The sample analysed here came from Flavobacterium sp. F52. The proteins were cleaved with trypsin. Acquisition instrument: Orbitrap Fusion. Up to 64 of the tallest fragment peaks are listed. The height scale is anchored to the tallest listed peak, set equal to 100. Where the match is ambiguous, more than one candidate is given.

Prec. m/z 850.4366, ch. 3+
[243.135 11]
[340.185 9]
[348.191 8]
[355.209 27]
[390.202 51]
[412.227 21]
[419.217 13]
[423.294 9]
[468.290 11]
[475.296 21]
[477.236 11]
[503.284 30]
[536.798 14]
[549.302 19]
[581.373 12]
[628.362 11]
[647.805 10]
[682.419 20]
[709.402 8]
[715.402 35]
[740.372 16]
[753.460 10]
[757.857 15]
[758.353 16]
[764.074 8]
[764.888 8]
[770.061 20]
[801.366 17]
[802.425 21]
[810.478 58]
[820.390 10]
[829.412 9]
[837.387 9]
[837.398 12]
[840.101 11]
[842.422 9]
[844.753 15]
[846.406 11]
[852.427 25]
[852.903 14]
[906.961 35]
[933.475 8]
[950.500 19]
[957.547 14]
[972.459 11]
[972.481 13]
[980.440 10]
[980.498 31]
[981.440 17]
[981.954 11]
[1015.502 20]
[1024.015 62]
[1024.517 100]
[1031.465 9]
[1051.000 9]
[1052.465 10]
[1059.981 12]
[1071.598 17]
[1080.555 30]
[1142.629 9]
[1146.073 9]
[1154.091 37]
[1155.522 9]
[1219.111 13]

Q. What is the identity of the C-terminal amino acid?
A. K, lysine.

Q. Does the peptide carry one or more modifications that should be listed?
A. Modifications to report: none.

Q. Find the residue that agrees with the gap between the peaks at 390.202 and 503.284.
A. The spacing of 113.082 matches leucine or isoleucine (L/I), whose residue mass is 113.084.

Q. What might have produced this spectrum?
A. IEFLSFNEANELANFGATILHAK
Chance of being right: 0.99

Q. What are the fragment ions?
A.
m/z 1024.517: y19(2+) iso1
m/z 1024.015: y19(2+)
m/z 810.478: y8
m/z 390.202: b3
m/z 1154.091: y21(2+)
m/z 906.961: y17(2+)
m/z 980.498: y18(2+)
m/z 1080.555: y20(2+)
m/z 503.284: b4
m/z 355.209: y3
m/z 1015.502: y19-17(2+)
m/z 682.419: y6
m/z 1071.598: y10
m/z 844.753: prec-17(3+)
m/z 957.547: y9
m/z 581.373: y5
m/z 468.290: y4
m/z 628.362: y12(2+)
m/z 477.236: EFLS internal
m/z 243.135: b2
m/z 753.460: y7
m/z 1142.629: y11
m/z 348.191: FLS internal

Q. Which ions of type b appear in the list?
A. b2, b3 and b4.